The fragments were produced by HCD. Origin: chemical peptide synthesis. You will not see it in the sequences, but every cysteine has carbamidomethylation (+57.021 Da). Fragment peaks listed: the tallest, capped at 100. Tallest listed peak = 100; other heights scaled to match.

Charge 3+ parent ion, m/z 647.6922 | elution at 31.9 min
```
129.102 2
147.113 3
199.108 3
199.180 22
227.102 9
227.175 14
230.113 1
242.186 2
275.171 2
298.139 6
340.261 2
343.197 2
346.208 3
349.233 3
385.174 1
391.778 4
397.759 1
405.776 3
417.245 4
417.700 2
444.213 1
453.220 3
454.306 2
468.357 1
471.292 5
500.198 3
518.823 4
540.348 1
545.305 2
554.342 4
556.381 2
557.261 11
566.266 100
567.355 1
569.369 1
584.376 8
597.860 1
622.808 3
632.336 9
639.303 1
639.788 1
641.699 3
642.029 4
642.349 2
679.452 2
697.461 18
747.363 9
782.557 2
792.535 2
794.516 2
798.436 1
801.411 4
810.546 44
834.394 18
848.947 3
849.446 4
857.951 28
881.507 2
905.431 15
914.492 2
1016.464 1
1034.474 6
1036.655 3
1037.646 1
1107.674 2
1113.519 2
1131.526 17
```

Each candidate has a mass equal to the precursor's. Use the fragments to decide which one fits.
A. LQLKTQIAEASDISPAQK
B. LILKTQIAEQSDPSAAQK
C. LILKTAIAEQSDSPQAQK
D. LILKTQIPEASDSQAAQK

D, sequence LILKTQIPEASDSQAAQK. Matched ions (b and y): 6 for A, 18 for B, 10 for C and 31 for D.

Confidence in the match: secure
Explained peaks:
y(1)-H2O: 129.102
y(1): 147.113
int. PE-CO: 199.108
a(2): 199.180
int. PE: 227.102
b(2): 227.175
int. TQ: 230.113
int. LK: 242.186
y(2): 275.171
int. PEA: 298.139
b(3): 340.261
int. TQI: 343.197
y(3): 346.208
b(6) 2+: 349.233
int. PEAS: 385.174
b(7) 2+: 405.776
y(4): 417.245
y(8) 2+: 417.700
y(9)-H2O 2+: 444.213
y(9) 2+: 453.220
b(8) 2+: 454.306
b(4): 468.357
int. LKTQ: 471.292
int. PEASD: 500.198
b(9) 2+: 518.823
y(5): 545.305
b(10) 2+: 554.342
y(11)-H2O 2+: 557.261
y(11) 2+: 566.266
b(11) 2+: 597.860
y(12) 2+: 622.808
y(6): 632.336
b(6)-H2O: 679.452
b(6): 697.461
y(7): 747.363
b(7)-H2O: 792.535
b(15) 2+: 798.436
y(15) 2+: 801.411
b(7): 810.546
y(8): 834.394
y(16)-H2O 2+: 848.947
y(16)-NH3 2+: 849.446
y(16) 2+: 857.951
y(9): 905.431
y(17) 2+: 914.492
y(10)-H2O: 1016.464
y(10): 1034.474
b(10): 1107.674
y(11)-H2O: 1113.519
y(11): 1131.526